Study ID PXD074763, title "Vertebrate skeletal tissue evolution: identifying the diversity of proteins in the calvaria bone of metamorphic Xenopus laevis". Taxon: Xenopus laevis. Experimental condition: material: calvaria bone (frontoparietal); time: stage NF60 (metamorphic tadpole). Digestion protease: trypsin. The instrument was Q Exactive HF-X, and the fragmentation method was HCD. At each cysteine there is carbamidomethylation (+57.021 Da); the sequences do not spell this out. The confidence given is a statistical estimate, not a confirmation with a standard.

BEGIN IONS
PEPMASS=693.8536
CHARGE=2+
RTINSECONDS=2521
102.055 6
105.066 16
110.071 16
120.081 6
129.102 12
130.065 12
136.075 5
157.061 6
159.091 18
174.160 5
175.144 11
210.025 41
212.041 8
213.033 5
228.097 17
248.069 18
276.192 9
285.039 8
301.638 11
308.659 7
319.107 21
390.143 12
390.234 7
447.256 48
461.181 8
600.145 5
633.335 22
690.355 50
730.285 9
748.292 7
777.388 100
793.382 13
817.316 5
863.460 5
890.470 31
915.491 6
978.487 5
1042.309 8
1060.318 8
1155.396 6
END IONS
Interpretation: HSALN[Deamidated]AFEDLIR (0.55); something else (0.45)
Observed mass: 1385.693 Da
Fragment assignments:
ion	m/z
Imm-H	110.071
Imm-E	102.055
Imm-F	120.081
y7+	863.460
y8+	978.487